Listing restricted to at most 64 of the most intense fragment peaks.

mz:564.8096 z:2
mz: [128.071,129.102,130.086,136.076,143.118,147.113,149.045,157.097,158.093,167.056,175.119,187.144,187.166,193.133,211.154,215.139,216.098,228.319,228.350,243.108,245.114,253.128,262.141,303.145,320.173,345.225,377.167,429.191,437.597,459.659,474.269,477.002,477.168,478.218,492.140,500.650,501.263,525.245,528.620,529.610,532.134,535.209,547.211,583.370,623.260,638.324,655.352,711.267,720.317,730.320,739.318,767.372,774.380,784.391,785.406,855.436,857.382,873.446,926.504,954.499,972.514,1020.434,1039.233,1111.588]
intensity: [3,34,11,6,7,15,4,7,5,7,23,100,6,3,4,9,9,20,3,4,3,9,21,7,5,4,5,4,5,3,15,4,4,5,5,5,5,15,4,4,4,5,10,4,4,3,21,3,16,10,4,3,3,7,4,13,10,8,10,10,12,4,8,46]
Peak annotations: 175.119 is y1 +R, 345.225 is y3 +AV, 474.269 is y4 +E, 774.380 is y7 +GQD, 873.446 is y8 +V, 972.514 is y9 +V, 655.352 is b6, 784.391 is b7 +E, 855.436 is b8 +A, 954.499 is b9 +V, 158.093 is y1-NH3, 638.324 is b6-NH3, 767.372 is b7-NH3, 926.504 is a9
Plausible peptides: {"RVVGQDEAVR": "firm, 99%"}
Modifications: none | Molecular formula: C46H81N17O16 | Precursor error: -0.1 ppm | Matched intensity: 22% | Cleavages seen: 7 of 9 | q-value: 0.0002 | Order not shown by the fragments: G4-D6
Likely interfering peptide: TLSQQNYHGNATDDK/3 at m/z 564.59, with 147.113 is y1, 215.139 is b2, 262.141 is y2, 377.167 is y3, 478.218 is y4, 720.317 is y7, 857.382 is y8, 1020.434 is y9

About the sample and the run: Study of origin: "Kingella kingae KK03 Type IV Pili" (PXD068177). The sample was taken from Kingella kingae PYKK081. Conditions of this sample: strain: KK03; genotype: wild type; material: purified type IV pili; medium: chocolate agar. Digest: trypsin. Instrument | Orbitrap Exploris 480.